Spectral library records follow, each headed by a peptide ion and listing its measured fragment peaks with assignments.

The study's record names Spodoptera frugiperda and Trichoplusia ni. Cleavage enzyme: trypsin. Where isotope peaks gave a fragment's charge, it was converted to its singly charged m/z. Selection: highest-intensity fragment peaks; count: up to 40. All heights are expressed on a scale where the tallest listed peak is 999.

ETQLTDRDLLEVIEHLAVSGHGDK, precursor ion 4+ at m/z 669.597
Mz 110.072 Int 999 <Imm-H>
Mz 129.102 Int 194 <y1-18>
Mz 136.076 Int 531
Mz 140.071 Int 326
Mz 175.119 Int 236
Mz 185.092 Int 281
Mz 195.076 Int 176
Mz 213.087 Int 237 <b2-18>
Mz 243.134 Int 206 <LE internal>
Mz 288.203 Int 284
Mz 297.119 Int 265
Mz 319.161 Int 269 <y3>
Mz 323.135 Int 637
Mz 341.146 Int 478 <b3-18>
Mz 369.225 Int 211
Mz 380.193 Int 222 <IEH internal>
Mz 417.246 Int 198
Mz 564.317 Int 406
Mz 600.277 Int 480 <y6>
Mz 694.297 Int 413
Mz 699.342 Int 334 <y7>
Mz 770.379 Int 870 <y8>
Mz 825.329 Int 273
Mz 841.420 Int 618
Mz 883.463 Int 585 <y9>
Mz 896.523 Int 204
Mz 941.431 Int 251 <b8-18>
Mz 1020.522 Int 713 <y10>
Mz 1045.421 Int 277
Mz 1149.566 Int 357 <y11>
Mz 1184.619 Int 215
Mz 1262.648 Int 261 <y12>
Mz 1321.678 Int 194
Mz 1361.714 Int 249 <y13>
Mz 1434.759 Int 218
Mz 1453.747 Int 178
Mz 1490.759 Int 224 <y14>
Mz 2186.118 Int 175 <y20-18>
Mz 2204.130 Int 486 <y20>
Mz 2317.208 Int 389 <y21>
Estimated probability: 99%

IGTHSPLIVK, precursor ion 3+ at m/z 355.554
Mz 110.071 Int 999 <Imm-H>
Mz 115.087 Int 131
Mz 120.081 Int 424
Mz 129.102 Int 943 <y1-18>
Mz 130.086 Int 685 <y1-17>
Mz 136.076 Int 623
Mz 143.118 Int 153 <a2>
Mz 147.113 Int 974 <y1>
Mz 175.119 Int 633
Mz 183.149 Int 142 <PL-28 internal>
Mz 188.074 Int 141
Mz 197.128 Int 155
Mz 199.180 Int 124
Mz 211.144 Int 268 <PL internal>
Mz 225.098 Int 231 <HS internal>
Mz 233.095 Int 176
Mz 234.099 Int 177
Mz 246.181 Int 429 <y2>
Mz 260.114 Int 155
Mz 288.202 Int 131
Mz 298.175 Int 214 <SPL internal>
Mz 324.227 Int 224 <PLI internal>
Mz 338.179 Int 139
Mz 359.265 Int 144 <y3>
Mz 383.166 Int 280 <GTHS internal>
Mz 440.236 Int 128
Mz 451.268 Int 311
Mz 534.302 Int 134
Mz 565.311 Int 168 <a6>
Mz 569.401 Int 371 <y5>
Mz 575.290 Int 123 <b6-18>
Mz 580.308 Int 401
Mz 593.303 Int 249 <b6>
Mz 656.433 Int 291 <y6>
Mz 678.392 Int 139 <a7>
Mz 688.377 Int 201 <b7-18>
Mz 706.387 Int 194 <b7>
Mz 775.482 Int 220 <y7-18>
Mz 793.492 Int 364 <y7>
Mz 872.498 Int 165
Estimated probability: 99%